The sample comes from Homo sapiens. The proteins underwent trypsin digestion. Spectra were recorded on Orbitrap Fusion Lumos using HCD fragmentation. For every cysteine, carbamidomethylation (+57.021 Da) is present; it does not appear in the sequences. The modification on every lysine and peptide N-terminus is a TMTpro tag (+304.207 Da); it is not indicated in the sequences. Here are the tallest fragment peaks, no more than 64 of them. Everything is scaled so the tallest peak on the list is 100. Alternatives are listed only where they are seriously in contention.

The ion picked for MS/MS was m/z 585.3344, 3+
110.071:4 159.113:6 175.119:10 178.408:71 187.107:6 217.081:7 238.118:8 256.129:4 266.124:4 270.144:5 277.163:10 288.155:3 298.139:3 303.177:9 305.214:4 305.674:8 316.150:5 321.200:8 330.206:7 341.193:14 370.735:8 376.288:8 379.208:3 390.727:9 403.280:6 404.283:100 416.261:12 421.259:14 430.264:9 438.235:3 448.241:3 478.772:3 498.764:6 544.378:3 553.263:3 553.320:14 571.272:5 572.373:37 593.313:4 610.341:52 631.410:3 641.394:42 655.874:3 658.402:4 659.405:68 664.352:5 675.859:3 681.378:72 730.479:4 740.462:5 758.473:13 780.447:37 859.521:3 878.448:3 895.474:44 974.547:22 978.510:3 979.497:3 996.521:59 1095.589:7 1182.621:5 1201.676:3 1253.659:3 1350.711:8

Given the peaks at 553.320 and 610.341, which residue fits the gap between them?
gap=57.021; residue=glycine (G); residue mass=57.021

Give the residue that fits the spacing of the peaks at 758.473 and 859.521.
The peaks are 101.048 apart, matching threonine (T) with residue mass 101.048.

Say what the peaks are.
| m/z | ion |
|---|---|
| 110.071 | immonium H |
| 159.113 | internal-SV-CO |
| 175.119 | y1 |
| 187.107 | internal-SV |
| 217.081 | internal-TD |
| 238.118 | internal-PAS-H2O |
| 256.129 | internal-PAS |
| 266.124 | internal-AGH |
| 270.144 | internal-SVT-H2O |
| 277.163 | y4++ |
| 288.155 | internal-SVT |
| 298.139 | internal-VTD-H2O |
| 303.177 | y2 |
| 305.214 | whole tag |
| 305.674 | y5++ |
| 316.150 | internal-VTD |
| 341.193 | y6++ |
| 376.288 | a1 |
| 379.208 | internal-HLQ |
| 390.727 | y7++ |
| 404.283 | b1 |
| 416.261 | y3 |
| 448.241 | y8++ |
| 498.764 | y9++ |
| 544.378 | a3 |
| 553.320 | y4 |
| 571.272 | internal-PASVTD |
| 572.373 | b3 |
| 593.313 | y5-NH3 |
| 610.341 | y5 |
| 631.410 | a4 |
| 641.394 | b4-H2O |
| 659.405 | b4 |
| 664.352 | y6-NH3 |
| 675.859 | y13++ |
| 681.378 | y6 |
| 730.479 | a5 |
| 740.462 | b5-H2O |
| 758.473 | b5 |
| 780.447 | y7 |
| 859.521 | b6 |
| 878.448 | y8-NH3 |
| 895.474 | y8 |
| 974.547 | b7 |
| 978.510 | y9-H2O |
| 979.497 | y9-NH3 |
| 996.521 | y9 |
| 1095.589 | y10 |
| 1182.621 | y11 |
| 1201.676 | b10 |
| 1253.659 | y12 |
| 1350.711 | y13 |

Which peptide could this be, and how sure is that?
VPASVTDVAGHLQR
Match confidence: 0.99

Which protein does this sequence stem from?
Volume-regulated anion channel subunit LRRC8E (LRRC8E, Q6NSJ5), residues 549 to 562.

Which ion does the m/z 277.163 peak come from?
m/z 277.163 is due to y4++, that is, the last 4 residues (HLQR), charge 2+.